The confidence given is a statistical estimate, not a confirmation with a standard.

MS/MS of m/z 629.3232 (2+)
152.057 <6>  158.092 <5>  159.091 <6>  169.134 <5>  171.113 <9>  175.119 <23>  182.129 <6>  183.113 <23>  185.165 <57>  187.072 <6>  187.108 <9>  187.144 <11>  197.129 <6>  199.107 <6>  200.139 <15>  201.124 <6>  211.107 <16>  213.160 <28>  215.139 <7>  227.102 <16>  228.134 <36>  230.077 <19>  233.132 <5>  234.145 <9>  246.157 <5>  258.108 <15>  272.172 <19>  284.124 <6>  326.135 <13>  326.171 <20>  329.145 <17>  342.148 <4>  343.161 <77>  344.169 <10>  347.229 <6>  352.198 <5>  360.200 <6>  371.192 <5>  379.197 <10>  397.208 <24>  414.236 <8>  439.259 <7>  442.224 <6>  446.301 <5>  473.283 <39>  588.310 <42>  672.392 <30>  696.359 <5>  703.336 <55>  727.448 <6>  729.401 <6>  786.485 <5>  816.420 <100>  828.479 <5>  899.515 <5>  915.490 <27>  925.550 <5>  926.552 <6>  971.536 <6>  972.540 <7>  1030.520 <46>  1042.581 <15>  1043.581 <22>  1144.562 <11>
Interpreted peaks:
158.092	y1-NH3
175.119	y1
200.139	a2
211.107	b2-NH3
228.134	b2
230.077	internal ND
246.157	y2
326.135	b3-NH3
329.145	internal NDV
343.161	b3
360.200	y3
473.283	y4
588.310	y5
703.336	y6
816.420	y7
915.490	y8
1030.520	y9
1144.562	y10
Shortlist: {"LNDVLDDLNAR": "99%"}
Mods: none; Calculated monoisotopic mass: 1256.6361 Da; Backbone bonds with an ion: 10 of 10; Species: Ruegeria pomeroyi
Probably mixed in: IVAGEIPEVLSK, 2+, precursor 627.87. Ions: b2 213.160, y2 234.145, y3 347.229, y6 672.392, y9 971.536, y10 1042.581

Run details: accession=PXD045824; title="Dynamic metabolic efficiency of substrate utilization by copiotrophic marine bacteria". The study covers Alteromonas macleodii and Ruegeria pomeroyi DSS-3. Experimental condition: strain: DSS-3; material: cells; medium: glucose + acetate. Proteins were proteolysed with trypsin. The instrument in this experiment was Orbitrap Fusion.